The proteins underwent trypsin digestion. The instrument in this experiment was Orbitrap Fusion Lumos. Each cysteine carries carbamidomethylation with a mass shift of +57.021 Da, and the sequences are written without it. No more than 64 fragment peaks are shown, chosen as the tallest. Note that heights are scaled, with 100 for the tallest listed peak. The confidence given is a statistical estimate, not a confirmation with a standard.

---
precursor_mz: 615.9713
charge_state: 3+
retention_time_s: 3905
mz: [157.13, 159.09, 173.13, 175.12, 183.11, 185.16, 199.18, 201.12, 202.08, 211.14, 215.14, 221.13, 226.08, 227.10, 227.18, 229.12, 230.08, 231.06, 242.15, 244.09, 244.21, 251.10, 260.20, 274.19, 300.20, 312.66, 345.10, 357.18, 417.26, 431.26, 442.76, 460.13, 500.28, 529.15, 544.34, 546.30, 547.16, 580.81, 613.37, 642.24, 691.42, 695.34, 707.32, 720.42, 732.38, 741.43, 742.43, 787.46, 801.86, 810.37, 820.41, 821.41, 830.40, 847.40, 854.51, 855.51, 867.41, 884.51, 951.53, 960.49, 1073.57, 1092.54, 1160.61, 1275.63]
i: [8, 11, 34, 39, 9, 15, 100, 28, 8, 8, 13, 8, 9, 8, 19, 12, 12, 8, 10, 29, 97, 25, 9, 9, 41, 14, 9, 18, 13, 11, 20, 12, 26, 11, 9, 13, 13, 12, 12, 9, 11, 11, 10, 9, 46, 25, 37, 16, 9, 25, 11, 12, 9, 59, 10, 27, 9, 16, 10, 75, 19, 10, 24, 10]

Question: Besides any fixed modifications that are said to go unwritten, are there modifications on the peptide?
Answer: Modifications to report: none.

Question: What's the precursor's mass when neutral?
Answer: First m/z − 1.00728, then × 3: 1844.892 Da.

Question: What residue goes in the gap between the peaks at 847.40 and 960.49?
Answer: The gap amounts to 113.09; the matching residue is leucine or isoleucine (L/I) at residue mass 113.08.

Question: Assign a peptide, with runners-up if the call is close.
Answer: LIDDNDSILDWENKR (firm)

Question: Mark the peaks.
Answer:
159.09	W immonium
175.12	y1
199.18	a2
227.18	b2
345.10	internal DDN
417.26	y3
460.13	internal DDND
546.30	y4
580.81	y9^2+
695.34	y11^2+
732.38	y5
801.86	y13-NH3^2+
810.37	y13^2+
847.40	y6
960.49	y7
1073.57	y8
1160.61	y9
1275.63	y10

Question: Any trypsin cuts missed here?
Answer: Missed after K14; count 1.

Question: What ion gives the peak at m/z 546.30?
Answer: The peak at m/z 546.30 comes from y4, that is, the last 4 residues (ENKR), charge 1+.

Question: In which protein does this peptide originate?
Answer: Dedicator of cytokinesis protein (EHI_017610, C4M3G6), residues 1092 to 1106.